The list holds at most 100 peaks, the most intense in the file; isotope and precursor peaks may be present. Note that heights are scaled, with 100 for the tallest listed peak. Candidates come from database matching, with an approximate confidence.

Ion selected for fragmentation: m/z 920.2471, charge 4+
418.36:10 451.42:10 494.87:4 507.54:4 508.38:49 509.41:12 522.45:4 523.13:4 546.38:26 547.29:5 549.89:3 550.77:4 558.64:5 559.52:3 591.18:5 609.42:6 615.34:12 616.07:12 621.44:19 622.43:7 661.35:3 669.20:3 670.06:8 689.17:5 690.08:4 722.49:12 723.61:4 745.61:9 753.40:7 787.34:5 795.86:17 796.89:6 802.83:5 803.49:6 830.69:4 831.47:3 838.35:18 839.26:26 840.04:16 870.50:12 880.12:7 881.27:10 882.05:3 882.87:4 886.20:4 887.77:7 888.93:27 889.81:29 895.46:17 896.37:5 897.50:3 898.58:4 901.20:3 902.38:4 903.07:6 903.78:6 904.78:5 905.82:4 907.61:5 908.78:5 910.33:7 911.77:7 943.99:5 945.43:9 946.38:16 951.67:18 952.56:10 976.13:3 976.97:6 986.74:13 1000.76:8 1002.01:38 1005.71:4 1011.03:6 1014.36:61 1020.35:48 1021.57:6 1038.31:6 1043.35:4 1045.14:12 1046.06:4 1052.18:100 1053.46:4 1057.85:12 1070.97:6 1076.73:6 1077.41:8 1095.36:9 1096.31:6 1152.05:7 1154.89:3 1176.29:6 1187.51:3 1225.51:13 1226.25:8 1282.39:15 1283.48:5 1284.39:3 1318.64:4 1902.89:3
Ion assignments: y(1) +K[TMTpro] (451.42), y(2) +G (508.38), y(3) +I (621.44), y(4) +T (722.49), y(11)^2 (795.86), y(13)^2 +VS (888.93), y(14)^2 +I (945.43), y(15)^2 +L (1002.01), y(17)^2 +DA (1095.36), b(1) +[TMTpro]-I (418.36), b(2) +Q (546.38), b(5) +PGS (787.34), b(11)^2 (745.61), b(14)^2 +DAL (895.46), b(15)^2 +I (951.67), b(6)-17 (898.58), y(19)^2 or b(20)^2 (1225.51), y(2) 13C (509.41), b(2) 13C (547.29), y(3) 13C (622.43), y(4) 13C (723.61)
Interpretation: [TMTpro]-IQPGSQQADFLDALIVSM[Oxidation]DVIQHETIGK[TMTpro]
Chance of being right: 99%
Bonds covered: 12 of 27 | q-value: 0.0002 | Protein: X-ray repair cross-complementing protein 5 (XRCC5, P13010) | Location: 98-125 | Taxon: Homo sapiens | Order not fixed by the main ion series: P3-S5, Q6-L11, D12-A13, V16-S17, M18-E24

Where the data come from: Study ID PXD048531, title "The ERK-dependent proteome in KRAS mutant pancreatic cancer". The biological material was derived from Homo sapiens. The study maps ERK-dependent protein and phosphosite changes in KRAS mutant pancreatic cancer cell lines treated with the selective ERK1/2 inhibitor SCH772984 or DMSO for 1 and 24 h. Each cell line forms one TMTpro 16-plex set (quadruplicates per condition and time), fractionated by high-pH reversed phase and analysed for global proteome and Fe-NTA/TiO2-enriched phosphoproteome. Conditions of this sample: material: cultured cells; health: pancreatic ductal adenocarcinoma (KRAS mutant); extract: total peptides (global proteome); multiplexed conditions: SCH772984 1 uM vs vehicle (DMSO), 1 h and 24 h; fraction: 16. The peptides come from proteins digested with trypsin. Spectra were acquired by CID fragmentation; the instrument was Orbitrap Fusion Lumos. Fragment masses are of low resolution, good to about 0.5 m/z.